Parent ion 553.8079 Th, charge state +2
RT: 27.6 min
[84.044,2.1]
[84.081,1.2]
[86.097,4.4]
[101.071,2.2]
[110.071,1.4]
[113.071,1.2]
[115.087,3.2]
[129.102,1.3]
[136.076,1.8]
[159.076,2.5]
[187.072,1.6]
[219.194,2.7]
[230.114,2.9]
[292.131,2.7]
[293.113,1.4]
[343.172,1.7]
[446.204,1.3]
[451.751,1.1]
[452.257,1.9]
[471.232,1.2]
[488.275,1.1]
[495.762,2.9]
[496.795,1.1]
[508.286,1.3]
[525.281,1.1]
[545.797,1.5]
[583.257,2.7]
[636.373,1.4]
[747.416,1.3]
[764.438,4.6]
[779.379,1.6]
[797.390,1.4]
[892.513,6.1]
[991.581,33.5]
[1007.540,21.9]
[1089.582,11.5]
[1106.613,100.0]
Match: DARQKFRSV
Posterior probability: 0.99
Modified residues: none
Monoisotopic mass: 1105.5992 Da
Precursor mass error: +1.8 ppm
Backbone bonds with an ion: 6 of 8
Measured neutral mass: 1105.601 Da
Stretches of unproven order: F6-R7, S8-V9
Matched peaks: 508.29 y(4)+, 636.37 y(5)+, 764.44 y(6)+, 991.58 y(8)+, 187.07 b(2)+, 343.17 b(3)+, 471.23 b(4)+, 451.75 b(7)++, 747.42 y(6)-NH3+, 452.26 y(7)-NH3++, 159.08 a(2)+, 1106.61 parent+, 84.04 Imm-Q-NH3, 84.08 Imm-K-NH3, 101.07 Imm-Q

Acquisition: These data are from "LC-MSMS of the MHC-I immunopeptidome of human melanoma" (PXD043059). Sample from Homo sapiens. Sample details: extract: MHC class I immunoprecipitated peptides. Digestion: none; peptides measured without protease treatment. The instrument was orbitrap.